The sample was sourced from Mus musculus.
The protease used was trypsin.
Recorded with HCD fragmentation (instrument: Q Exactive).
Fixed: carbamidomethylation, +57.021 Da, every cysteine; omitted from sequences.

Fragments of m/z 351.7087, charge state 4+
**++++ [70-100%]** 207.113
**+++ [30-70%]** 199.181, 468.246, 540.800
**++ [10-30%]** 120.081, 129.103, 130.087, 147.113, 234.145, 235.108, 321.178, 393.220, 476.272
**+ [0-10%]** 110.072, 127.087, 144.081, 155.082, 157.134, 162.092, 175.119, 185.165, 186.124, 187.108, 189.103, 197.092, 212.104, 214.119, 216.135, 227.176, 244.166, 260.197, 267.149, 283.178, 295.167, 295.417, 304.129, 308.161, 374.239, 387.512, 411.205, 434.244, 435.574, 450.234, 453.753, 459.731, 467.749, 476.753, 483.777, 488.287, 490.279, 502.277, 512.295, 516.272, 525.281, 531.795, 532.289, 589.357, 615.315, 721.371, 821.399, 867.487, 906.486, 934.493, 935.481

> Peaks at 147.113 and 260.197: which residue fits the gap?
The two peaks differ by 113.084; this matches leucine or isoleucine (L/I), residue mass 113.084.

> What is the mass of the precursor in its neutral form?
1402.806 Da, i.e. (m/z − 1.00728) × 4.

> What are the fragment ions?
147.113 (y1), 260.197 (y2), 374.239 (y4), 867.487 (y8), 434.244 (y8^2), 483.777 (y9^2), 512.295 (y10^2), 540.800 (y11^2), 393.220 (y12^3), 295.167 (y12^4), 227.176 (b2), 129.103 (y1-H2O), 130.087 (y1-NH3), 531.795 (y11-H2O^2), 532.289 (y11-NH3^2), 199.181 (a2), 212.104 (internal PGG), 214.119 (internal GGV), 110.072 (imm H), 295.417 (y12^4 M+1)

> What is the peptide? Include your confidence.
IIPGGVAERHGGLK 98%